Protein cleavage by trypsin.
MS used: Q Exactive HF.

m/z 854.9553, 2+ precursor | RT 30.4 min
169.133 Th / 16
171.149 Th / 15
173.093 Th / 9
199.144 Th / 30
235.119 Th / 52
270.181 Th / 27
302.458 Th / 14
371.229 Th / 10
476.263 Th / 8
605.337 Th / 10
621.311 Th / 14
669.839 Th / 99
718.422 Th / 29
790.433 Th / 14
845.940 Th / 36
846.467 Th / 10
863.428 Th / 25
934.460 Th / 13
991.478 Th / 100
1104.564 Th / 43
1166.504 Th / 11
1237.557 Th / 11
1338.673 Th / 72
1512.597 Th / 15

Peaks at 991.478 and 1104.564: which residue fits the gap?
That is a gap of 113.086, so it matches leucine or isoleucine (L/I) (residue mass 113.084).

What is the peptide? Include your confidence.
- VVATPHLGASTAEAQTR 99%

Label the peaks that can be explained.
171.149 [a2], 173.093 [internal AT], 199.144 [b2], 235.119 [internal PH], 270.181 [b3], 371.229 [b4], 476.263 [internal PHLGA], 605.337 [b6], 621.311 [y12++], 669.839 [y13++], 718.422 [b7], 845.940 [precursor-H2O++], 863.428 [y8], 934.460 [y9], 991.478 [y10], 1104.564 [y11], 1338.673 [y13]